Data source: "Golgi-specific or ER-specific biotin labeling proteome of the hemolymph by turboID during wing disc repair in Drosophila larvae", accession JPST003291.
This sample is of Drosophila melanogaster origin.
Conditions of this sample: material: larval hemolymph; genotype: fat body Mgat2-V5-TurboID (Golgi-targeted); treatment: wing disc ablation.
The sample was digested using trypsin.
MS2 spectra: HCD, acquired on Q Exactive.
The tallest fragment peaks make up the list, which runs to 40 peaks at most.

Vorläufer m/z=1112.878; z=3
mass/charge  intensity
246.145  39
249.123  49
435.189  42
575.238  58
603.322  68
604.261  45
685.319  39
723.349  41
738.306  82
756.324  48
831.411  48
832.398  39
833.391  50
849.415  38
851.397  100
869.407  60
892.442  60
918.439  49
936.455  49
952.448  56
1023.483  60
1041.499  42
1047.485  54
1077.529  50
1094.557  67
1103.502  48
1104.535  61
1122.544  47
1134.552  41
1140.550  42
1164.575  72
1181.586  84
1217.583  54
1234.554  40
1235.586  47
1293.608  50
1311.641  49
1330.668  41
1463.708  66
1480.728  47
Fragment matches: {"y2 +IN": 246.145, "y10": 1094.557, "y11 +S": 1181.586, "y13 +K(ac)E": 1480.728, "b4": 435.189, "b7 +GTY": 756.324, "b8 +I": 869.407, "b10 +TA": 1041.499, "b11 +V": 1140.550, "y10-NH3": 1077.529, "y11-NH3": 1164.575, "y12-NH3": 1293.608, "y13-NH3": 1463.708, "b6-H2O": 575.238, "b7-H2O": 738.306, "b8-H2O": 851.397, "b9-H2O": 952.448, "b10-H2O": 1023.483, "b11-H2O": 1122.544, "internal-FT": 249.123}
Possible peptides:
1. GEFTGTYITAVTATSNEIK(ac)ESPLHGTQNTIN (90%)
Modifications: acetylation on K19
Molecular formula: C144H226N38O53
Calculated monoisotopic mass: 3335.6157 Da